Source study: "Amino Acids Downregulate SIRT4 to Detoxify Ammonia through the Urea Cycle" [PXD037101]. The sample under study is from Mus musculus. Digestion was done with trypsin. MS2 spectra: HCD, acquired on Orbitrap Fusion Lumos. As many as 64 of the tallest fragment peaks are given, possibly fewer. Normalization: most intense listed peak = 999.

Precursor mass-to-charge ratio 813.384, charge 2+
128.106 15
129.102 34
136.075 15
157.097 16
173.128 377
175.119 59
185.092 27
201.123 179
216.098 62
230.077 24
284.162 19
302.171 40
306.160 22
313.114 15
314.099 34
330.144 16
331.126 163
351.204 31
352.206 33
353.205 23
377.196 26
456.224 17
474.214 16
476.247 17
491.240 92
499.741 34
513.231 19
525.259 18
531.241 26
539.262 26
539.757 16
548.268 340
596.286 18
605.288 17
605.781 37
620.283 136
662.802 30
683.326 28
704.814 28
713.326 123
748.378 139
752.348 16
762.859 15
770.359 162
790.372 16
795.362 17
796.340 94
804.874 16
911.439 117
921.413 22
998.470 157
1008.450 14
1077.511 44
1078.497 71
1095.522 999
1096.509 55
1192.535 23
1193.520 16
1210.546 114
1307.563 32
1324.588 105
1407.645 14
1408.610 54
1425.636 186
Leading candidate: TVTNDPSYKENAMR
How sure: 0.99
Competing matches: none
Calculated monoisotopic mass: 1624.7515 Da
Explained intensity: 86%
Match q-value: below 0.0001
Protein match: UDP-glucuronosyltransferase (Ugt2b34, Q8K154)
Residues: 434-447
Precursor neutral mass: 1624.753 Da
Annotation:
- 136.075: imm Y
- 157.097: int. PS-CO
- 173.128: a(2)
- 175.119: y(1)
- 185.092: int. PS
- 201.123: b(2)
- 216.098: int. TN
- 230.077: int. ND
- 284.162: b(3)-H2O
- 302.171: b(3)
- 306.160: y(2)
- 313.114: int. TND-H2O
- 331.126: int. TND
- 377.196: y(3)
- 456.224: y(7)²⁺
- 474.214: y(4)-NH3
- 476.247: int. PSYK
- 491.240: y(4)
- 499.741: y(8)²⁺
- 513.231: b(5)-H2O
- 531.241: b(5)
- 539.262: y(9)-H2O²⁺
- 539.757: y(9)-NH3²⁺
- 548.268: y(9)²⁺
- 605.781: y(10)²⁺
- 620.283: y(5)
- 662.802: y(11)²⁺
- 704.814: y(12)-NH3²⁺
- 713.326: y(12)²⁺
- 748.378: y(6)
- 762.859: y(13)²⁺
- 804.874: precursor-NH3²⁺
- 911.439: y(7)
- 998.470: y(8)
- 1077.511: y(9)-H2O
- 1078.497: y(9)-NH3
- 1095.522: y(9)
- 1192.535: y(10)-H2O
- 1193.520: y(10)-NH3
- 1210.546: y(10)
- 1307.563: y(11)-NH3
- 1324.588: y(11)
- 1407.645: y(12)-H2O
- 1408.610: y(12)-NH3
- 1425.636: y(12)